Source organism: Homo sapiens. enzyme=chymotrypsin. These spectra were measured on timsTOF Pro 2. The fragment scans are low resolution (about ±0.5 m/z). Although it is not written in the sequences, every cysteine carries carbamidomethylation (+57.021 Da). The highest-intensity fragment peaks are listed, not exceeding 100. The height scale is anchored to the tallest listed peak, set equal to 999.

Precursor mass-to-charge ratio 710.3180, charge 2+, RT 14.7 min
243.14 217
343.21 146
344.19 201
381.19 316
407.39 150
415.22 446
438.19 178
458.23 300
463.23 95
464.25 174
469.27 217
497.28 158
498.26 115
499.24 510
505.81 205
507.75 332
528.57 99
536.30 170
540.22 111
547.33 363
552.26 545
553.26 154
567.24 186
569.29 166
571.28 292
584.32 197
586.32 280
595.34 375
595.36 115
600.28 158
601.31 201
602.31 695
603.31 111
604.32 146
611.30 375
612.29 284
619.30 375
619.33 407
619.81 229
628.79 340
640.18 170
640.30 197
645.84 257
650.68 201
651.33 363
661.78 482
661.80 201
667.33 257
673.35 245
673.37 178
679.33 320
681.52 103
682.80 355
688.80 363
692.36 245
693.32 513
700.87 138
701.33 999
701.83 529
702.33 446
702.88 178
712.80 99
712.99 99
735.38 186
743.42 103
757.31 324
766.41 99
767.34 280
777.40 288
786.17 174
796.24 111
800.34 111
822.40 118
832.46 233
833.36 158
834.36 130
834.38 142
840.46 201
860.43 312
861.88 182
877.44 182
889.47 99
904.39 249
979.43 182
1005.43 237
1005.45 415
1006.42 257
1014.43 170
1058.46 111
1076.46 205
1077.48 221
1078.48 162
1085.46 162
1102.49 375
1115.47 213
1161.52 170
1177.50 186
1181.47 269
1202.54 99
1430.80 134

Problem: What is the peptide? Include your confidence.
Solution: QNTATACAPVSHY (confidence 99%)

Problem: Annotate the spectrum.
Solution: [(243.14, "b(2)"), (344.19, "b(3)"), (415.22, "b(4)"), (499.24, "b(5)-NH3"), (569.29, "b(6)-H2O"), (584.32, "y(5)-H2O"), (602.31, "y(5)"), (603.31, "y(5) isotope"), (673.35, "y(6)"), (701.33, "precursor-H2O++"), (800.34, "b(8)-H2O"), (904.39, "y(8)"), (1005.45, "y(9)"), (1006.42, "y(9) isotope"), (1014.43, "b(10)"), (1058.46, "y(10)-H2O"), (1076.46, "y(10)"), (1177.50, "y(11)")]

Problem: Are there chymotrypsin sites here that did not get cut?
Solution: No.

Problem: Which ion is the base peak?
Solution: m/z 701.33 is assigned as precursor-H2O++, that is, the whole peptide after loss of water.